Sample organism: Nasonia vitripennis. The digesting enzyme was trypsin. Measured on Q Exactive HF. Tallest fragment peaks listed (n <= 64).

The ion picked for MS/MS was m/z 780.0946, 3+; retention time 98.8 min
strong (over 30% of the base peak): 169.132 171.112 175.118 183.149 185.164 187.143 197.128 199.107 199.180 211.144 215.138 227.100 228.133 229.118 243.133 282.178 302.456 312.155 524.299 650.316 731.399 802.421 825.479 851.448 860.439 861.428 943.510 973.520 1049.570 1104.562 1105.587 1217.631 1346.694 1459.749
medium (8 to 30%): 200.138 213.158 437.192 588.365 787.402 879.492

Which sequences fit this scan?
#1 GANPLAIELLELMLELDAEKR [very strong, 99%]

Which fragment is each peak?
m/z 175.118: y1
m/z 1104.562: y9
m/z 731.399: y6
m/z 1217.631: y10
m/z 860.439: y7
m/z 943.510: y16++
m/z 973.520: y8
m/z 1459.749: y12
m/z 851.448: y14++
m/z 1346.694: y11
m/z 282.178: int PLA
m/z 1105.587: y19++
m/z 879.492: b9